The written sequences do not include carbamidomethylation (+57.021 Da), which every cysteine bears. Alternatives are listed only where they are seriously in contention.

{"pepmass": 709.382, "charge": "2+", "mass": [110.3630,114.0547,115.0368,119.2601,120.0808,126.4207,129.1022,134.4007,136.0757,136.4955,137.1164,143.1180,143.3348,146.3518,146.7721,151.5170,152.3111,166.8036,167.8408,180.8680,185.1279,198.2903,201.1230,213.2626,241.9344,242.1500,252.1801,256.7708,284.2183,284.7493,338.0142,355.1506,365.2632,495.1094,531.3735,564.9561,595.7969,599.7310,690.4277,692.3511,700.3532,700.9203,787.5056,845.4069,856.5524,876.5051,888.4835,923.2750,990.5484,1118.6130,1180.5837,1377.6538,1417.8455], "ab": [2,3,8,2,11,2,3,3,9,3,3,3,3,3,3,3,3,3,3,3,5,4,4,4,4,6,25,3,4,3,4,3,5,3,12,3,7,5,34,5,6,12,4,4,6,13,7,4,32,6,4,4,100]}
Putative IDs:
- GELQNWPDLLPK[Label:13C(6)15N(2)], 99%
Modifications: a heavy SILAC label on K12
Chemical formula: C59[13C]6H100N14[15N]2O19
Calculated mass: 1416.7493 Da
Intensity explained: 28%
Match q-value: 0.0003
From protein: Transportin-1 (TNPO1, Q92973)
Location: 129-140
Neutral mass: 1416.749 Da
Assignments: 137.12 -> y1-H2O, 252.18 -> y2, 365.26 -> y3, 690.43 -> y6, 876.51 -> y7, 990.55 -> y8, 1118.61 -> y9

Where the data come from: The origin of the sample is Homo sapiens. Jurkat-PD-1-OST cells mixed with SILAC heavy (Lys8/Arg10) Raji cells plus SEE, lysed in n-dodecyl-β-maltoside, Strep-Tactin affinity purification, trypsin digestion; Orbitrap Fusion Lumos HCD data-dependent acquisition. Experimental condition: strain: Jurkat T cells with heavy-labelled Raji B cells; material: PD-1-OST affinity-purified complexes from cell lysate; extract: Strep-Tactin affinity purification. Digestion was done with trypsin. The measurements were made on Orbitrap Fusion Lumos. Note that fragments of known charge are reported as if singly charged.